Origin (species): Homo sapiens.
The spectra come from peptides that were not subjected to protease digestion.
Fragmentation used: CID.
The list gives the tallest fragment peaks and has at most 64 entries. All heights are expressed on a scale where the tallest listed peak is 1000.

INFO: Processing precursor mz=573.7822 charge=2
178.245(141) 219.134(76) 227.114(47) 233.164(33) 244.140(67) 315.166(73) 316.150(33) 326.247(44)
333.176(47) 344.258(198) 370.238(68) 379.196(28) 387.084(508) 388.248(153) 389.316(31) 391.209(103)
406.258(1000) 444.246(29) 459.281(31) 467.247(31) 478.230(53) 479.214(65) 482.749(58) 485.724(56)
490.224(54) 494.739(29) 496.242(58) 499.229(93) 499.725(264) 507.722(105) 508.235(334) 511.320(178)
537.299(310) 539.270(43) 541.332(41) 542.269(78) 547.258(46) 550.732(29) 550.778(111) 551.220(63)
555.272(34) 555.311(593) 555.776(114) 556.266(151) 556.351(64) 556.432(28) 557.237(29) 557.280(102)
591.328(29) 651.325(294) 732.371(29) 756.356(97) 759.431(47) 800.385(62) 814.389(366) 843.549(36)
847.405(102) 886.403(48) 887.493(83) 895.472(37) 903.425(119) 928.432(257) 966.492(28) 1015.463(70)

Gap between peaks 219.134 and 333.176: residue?
Gap of 114.042 observed, consistent with residue mass 114.043 for asparagine (N).

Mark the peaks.
y2 at 219.134, b2-NH3 at 227.114, b2 at 244.140, y3-H2O at 315.166, y3-NH3 at 316.150, y3 at 333.176, b3 at 391.209, y4-H2O at 478.230, y4-NH3 at 479.214, y4 at 496.242, b8-H2O^2 at 499.229, b8-NH3^2 at 499.725, b8^2 at 508.235, b5 at 651.325, y6 at 756.356, b6 at 814.389, y7-NH3 at 886.403, y7 at 903.425, b7 at 928.432, b8 at 1015.463

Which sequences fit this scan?
1. SRFPYYNSL: secure

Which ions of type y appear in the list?
y2, y3, y4, y6 and y7.

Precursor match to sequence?
Theoretical m/z = 573.7826, thus error = -0.6 ppm.